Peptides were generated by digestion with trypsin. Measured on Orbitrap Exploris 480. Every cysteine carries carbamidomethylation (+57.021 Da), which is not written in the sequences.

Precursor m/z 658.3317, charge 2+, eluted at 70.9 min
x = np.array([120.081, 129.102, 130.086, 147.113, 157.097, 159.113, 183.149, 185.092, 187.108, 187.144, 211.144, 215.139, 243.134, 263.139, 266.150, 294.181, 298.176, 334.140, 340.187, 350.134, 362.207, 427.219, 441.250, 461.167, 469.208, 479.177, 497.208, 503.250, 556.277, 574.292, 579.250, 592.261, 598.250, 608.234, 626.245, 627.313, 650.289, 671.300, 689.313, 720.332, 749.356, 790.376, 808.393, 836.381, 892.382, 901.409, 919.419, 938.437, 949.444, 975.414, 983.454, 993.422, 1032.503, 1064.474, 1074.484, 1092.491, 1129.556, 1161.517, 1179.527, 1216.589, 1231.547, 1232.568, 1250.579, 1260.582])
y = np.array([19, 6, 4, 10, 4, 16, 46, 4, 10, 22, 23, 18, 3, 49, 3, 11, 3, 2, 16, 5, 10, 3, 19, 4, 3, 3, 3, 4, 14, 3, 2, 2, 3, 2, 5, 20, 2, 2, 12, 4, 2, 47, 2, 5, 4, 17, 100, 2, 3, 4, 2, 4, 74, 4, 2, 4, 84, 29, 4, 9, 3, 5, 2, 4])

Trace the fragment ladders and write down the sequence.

The precursor's neutral mass is 1314.649 Da, given m/z 658.3317 and charge 2+.

The y-ion series, read from the C-terminus, with a start of 19.018 (water plus a proton):
y1 147.113: +128.095 = K
y2 294.181: +147.068 = F
y3 441.250: +147.069 = F
y4 556.277: +115.027 = D
y5 627.313: +71.036 = A
y6 790.376: +163.063 = Y
y7 919.419: +129.043 = E
y8 1032.503: +113.084 = L/I
y9 1129.556: +97.053 = P
y10 1216.589: +87.033 = S
From the final y ion to the whole peptide (MH+): 99.07 = V

Record: peptide VSPLEYADFFK, matched; mass 1314.650 Da, calculated. The ladders do not distinguish L from I.

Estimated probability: 0.99
Annotation: 919.419 is y7+, 1129.556 is y9+, 1032.503 is y8+, 790.376 is y6+, 183.149 is internal PL-CO, 211.144 is internal PL, 627.313 is y5+, 120.081 is F immonium, 441.250 is y3+, 215.139 is internal LE-CO, 901.409 is y7-H2O+, 340.187 is internal PLE, 159.113 is a2+, 556.277 is y4+, 689.313 is internal PLEYAD, 294.181 is y2+, 187.108 is b2+, 147.113 is y1+, 1216.589 is y10+, 129.102 is y1-H2O+, 350.134 is internal YAD, 130.086 is y1-NH3+, 185.092 is internal SP, 503.250 is internal PLEY, 157.097 is internal SP-CO, 266.150 is b3-H2O+, 298.176 is internal SPL, 479.177 is internal EYAD, 427.219 is internal SPLE, 243.134 is internal LE, 334.140 is internal ADF